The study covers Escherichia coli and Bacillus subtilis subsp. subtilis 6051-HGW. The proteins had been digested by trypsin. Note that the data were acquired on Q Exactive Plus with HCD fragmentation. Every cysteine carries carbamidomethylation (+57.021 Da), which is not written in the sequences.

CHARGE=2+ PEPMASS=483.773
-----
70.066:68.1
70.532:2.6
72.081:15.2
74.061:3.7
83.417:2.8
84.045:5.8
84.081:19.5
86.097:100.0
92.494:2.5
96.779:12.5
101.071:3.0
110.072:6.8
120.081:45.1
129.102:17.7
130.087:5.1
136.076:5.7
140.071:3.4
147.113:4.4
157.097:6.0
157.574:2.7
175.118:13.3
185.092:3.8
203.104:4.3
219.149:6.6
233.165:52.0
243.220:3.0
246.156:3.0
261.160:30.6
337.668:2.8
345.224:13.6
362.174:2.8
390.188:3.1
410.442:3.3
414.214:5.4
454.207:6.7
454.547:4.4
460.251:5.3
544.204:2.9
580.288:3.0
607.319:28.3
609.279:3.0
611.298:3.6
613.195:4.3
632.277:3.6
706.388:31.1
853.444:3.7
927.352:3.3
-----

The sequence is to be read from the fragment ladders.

Precursor m/z 483.773 at 2+ works out to 965.531 Da neutral mass.

y fragments, read from the C-terminus, starting with one water and one proton (19.018):
y1 175.118: +156.100 = R
y2 246.156: +71.038 = A
y3 345.224: +99.068 = V
y4 460.251: +115.027 = D
y5 607.319: +147.068 = F
y6 706.388: +99.069 = V
Remaining mass between the last y ion and MH+: 260.15 = a gap that fits F + L/I (order open)

The steps fix <gap 260.15>VFDVAR, where a mass stands for residues that they leave open.

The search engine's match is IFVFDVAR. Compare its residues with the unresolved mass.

IF weighs 260.152, for the gap of 260.15.
Calculated mass 965.533 Da; observed 965.531 Da.

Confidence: confident
Peak identities:
m/z 72.081: V immonium
m/z 86.097: L/I immonium
m/z 120.081: F immonium
m/z 175.118: y1
m/z 233.165: a2
m/z 246.156: y2
m/z 261.160: b2
m/z 345.224: y3
m/z 362.174: internal VFD
m/z 460.251: y4
m/z 607.319: y5
m/z 706.388: y6